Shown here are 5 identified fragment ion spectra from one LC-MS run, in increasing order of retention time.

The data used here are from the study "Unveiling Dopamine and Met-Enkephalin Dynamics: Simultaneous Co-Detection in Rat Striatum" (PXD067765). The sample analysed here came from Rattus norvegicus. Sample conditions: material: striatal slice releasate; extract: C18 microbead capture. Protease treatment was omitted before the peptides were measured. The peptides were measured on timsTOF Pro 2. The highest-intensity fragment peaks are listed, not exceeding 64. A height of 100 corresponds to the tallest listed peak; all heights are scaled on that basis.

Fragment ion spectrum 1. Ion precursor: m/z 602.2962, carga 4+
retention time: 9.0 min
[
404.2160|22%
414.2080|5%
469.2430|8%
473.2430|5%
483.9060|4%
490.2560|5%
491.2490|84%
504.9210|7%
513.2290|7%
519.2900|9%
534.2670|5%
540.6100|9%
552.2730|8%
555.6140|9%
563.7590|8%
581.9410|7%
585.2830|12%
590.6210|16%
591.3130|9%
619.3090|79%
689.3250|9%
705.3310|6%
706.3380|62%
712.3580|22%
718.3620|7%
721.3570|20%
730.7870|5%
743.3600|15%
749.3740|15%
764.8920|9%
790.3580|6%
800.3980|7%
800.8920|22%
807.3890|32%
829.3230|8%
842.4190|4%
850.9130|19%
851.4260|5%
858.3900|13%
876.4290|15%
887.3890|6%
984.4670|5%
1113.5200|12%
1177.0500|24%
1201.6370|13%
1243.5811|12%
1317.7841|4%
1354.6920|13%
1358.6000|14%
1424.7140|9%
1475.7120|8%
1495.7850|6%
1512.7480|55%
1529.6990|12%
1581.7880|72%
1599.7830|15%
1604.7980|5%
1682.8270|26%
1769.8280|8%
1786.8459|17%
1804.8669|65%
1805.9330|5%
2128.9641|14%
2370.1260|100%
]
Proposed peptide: LKPRSTPKEDDSSASTSQSSRAA 90%
Protein's organism: Rattus norvegicus
Interpreted peaks:
m/z 491.2490: y5+
m/z 619.3090: y6+
m/z 1581.7880: b15-H2O+
m/z 706.3380: y7+
m/z 1512.7480: b14+
m/z 807.3890: y8+
m/z 1682.8270: b16-H2O+
m/z 404.2160: y4+
m/z 712.3580: b13-H2O++
m/z 721.3570: b13++
m/z 850.9130: b16++
m/z 1599.7830: b15+
m/z 749.3740: b21+++
m/z 1354.6920: b12+
m/z 1424.7140: b13-NH3+
m/z 689.3250: y7-NH3+
m/z 519.2900: b9++
m/z 1769.8280: b17-H2O+
m/z 800.3980: b15++
m/z 504.9210: b14+++
m/z 790.3580: y8-NH3+
m/z 473.2430: y5-H2O+
m/z 851.4260: b16++ iso1
m/z 842.4190: b16-NH3++

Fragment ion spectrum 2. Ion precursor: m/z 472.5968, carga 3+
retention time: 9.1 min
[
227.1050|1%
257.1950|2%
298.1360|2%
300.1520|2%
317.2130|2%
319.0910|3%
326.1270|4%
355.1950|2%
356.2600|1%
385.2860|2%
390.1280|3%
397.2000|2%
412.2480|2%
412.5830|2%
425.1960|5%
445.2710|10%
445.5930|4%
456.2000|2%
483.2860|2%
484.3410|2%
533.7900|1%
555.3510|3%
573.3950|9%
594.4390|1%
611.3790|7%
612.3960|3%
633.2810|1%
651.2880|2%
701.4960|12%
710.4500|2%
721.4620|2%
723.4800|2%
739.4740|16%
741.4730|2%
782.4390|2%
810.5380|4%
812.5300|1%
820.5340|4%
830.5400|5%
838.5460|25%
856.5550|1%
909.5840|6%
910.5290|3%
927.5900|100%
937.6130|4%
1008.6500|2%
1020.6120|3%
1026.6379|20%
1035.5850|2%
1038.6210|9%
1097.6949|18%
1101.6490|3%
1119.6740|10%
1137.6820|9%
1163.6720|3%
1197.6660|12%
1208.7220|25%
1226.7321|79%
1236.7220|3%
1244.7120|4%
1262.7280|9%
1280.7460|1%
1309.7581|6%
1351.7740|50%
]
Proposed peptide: [+42.0106]-M[+15.9949]EAVPEKKKKVA 99%
Interpreted peaks:
m/z 927.5900: y8+
m/z 1226.7321: y11+
m/z 1208.7220: y11-H2O+
m/z 1026.6379: y9+
m/z 1097.6949: y10+
m/z 739.4740: internal PEKKKK
m/z 701.4960: y6+
m/z 573.3950: y5+
m/z 1262.7280: b11-CH4SO+
m/z 611.3790: internal PEKKK
m/z 909.5840: y8-H2O+
m/z 425.1960: b4-CH4SO+
m/z 830.5400: y7+
m/z 326.1270: b3-CH4SO+
m/z 319.0910: b2+
m/z 1163.6720: b10-CH4SO+
m/z 390.1280: b3+
m/z 483.2860: internal PEKK
m/z 397.2000: internal EAVP
m/z 355.1950: internal PEK
m/z 385.2860: internal KKK
m/z 300.1520: internal EAV
m/z 317.2130: y3+
m/z 1008.6500: y9-H2O+
m/z 651.2880: b6-CH4SO+
m/z 1035.5850: b9-CH4SO+
m/z 257.1950: internal KK
m/z 356.2600: internal KKV
m/z 812.5300: y7-H2O+

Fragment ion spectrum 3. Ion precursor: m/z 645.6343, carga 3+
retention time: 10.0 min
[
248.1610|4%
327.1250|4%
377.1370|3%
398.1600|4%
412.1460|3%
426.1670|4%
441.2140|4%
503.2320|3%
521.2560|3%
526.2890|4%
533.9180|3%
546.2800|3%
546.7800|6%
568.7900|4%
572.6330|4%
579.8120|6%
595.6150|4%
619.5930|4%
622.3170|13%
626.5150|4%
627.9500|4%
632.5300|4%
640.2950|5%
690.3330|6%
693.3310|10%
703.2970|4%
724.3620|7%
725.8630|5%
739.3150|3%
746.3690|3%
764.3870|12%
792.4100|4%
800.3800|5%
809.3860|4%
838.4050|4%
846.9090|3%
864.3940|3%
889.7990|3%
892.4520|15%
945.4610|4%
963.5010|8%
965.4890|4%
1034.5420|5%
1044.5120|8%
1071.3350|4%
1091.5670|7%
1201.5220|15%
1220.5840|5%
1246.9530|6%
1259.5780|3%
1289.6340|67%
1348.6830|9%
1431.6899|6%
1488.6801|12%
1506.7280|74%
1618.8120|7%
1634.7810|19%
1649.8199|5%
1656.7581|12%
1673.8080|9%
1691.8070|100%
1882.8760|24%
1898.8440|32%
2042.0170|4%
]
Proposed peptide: DQGQGTQEGAAKAATASDTK 99%
Interpreted peaks:
m/z 1691.8070: y18+
m/z 1506.7280: y16+
m/z 1634.7810: y17+
m/z 892.4520: y9+
m/z 622.3170: y6+
m/z 1488.6801: y16-H2O+
m/z 764.3870: y8+
m/z 693.3310: y7+
m/z 1673.8080: y18-H2O+
m/z 1348.6830: y14+
m/z 963.5010: y10+
m/z 1091.5670: y12+
m/z 1431.6899: y15-H2O+
m/z 1034.5420: y11+
m/z 1220.5840: y13+
m/z 809.3860: y17-NH3++
m/z 248.1610: y2+
m/z 945.4610: y10-H2O+
m/z 546.2800: y12++
m/z 412.1460: b4-NH3+
m/z 503.2320: y5-H2O+
m/z 521.2560: y5+
m/z 746.3690: y8-H2O+

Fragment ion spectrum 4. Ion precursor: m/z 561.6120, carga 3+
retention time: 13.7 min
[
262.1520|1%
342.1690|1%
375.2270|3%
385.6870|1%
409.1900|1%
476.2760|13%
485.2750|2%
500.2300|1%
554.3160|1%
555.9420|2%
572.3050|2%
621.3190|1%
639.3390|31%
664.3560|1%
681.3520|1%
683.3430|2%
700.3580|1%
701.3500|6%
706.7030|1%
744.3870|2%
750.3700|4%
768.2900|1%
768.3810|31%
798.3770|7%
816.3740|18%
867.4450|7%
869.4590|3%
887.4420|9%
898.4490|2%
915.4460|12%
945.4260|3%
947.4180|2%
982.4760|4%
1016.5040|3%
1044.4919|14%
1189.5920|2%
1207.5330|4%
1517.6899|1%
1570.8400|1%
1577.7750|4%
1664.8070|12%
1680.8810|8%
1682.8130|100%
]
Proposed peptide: [+42.0106]-SRKASEDVEYTLRS 98%
Protein's organism: Rattus norvegicus
Interpreted peaks:
m/z 1682.8130: precursor+
m/z 639.3390: y5+
m/z 768.3810: y6+
m/z 816.3740: b7+
m/z 1044.4919: b9+
m/z 476.2760: y4+
m/z 915.4460: b8+
m/z 887.4420: a8+
m/z 798.3770: b7-H2O+
m/z 867.4450: y7+
m/z 701.3500: b6+
m/z 1207.5330: b10+
m/z 1577.7750: b13+
m/z 982.4760: y8+
m/z 750.3700: y6-H2O+
m/z 375.2270: y3+
m/z 572.3050: b5+
m/z 683.3430: b6-H2O+
m/z 555.9420: precursor-NH3+++
m/z 485.2750: b4+
m/z 621.3190: y5-H2O+
m/z 262.1520: y2+
m/z 342.1690: b6-H2O++

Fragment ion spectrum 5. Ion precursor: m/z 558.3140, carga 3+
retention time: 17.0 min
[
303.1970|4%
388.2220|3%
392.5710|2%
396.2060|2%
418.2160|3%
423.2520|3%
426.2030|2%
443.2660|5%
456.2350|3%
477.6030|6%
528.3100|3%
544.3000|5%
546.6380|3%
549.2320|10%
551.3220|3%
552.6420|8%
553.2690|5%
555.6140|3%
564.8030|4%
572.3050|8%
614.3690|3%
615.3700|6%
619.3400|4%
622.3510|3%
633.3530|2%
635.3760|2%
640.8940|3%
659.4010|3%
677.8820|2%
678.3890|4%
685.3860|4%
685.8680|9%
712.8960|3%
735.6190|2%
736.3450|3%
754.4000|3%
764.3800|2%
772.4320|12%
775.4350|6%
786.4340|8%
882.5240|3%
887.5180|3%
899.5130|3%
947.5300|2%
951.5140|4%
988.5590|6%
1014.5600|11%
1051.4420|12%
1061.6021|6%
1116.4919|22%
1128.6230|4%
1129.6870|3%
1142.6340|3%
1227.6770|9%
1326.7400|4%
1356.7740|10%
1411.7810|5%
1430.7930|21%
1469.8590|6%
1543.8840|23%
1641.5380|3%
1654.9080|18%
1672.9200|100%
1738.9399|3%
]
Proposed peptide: [+42.0106]-SLSNKLTLDKLDVKG 99%
Protein's organism: Rattus norvegicus
Interpreted peaks:
m/z 1672.9200: precursor+
m/z 1543.8840: y14+
m/z 1430.7930: y13+
m/z 772.4320: y14++
m/z 1014.5600: b9+
m/z 685.8680: b12++
m/z 552.6420: precursor-NH3+++
m/z 786.4340: b7+
m/z 572.3050: b5+
m/z 988.5590: y9+
m/z 477.6030: y13+++
m/z 1469.8590: b13+
m/z 615.3700: y11++
m/z 544.3000: a5+
m/z 1326.7400: y12-NH3+
m/z 303.1970: y3+
m/z 685.3860: b6+
m/z 619.3400: b11-H2O++
m/z 418.2160: y4+
m/z 659.4010: y6+
m/z 882.5240: b8-NH3+
m/z 887.5180: y8+
m/z 899.5130: b8+
m/z 551.3220: y10++
m/z 1142.6340: b10+
m/z 426.2030: b4-H2O+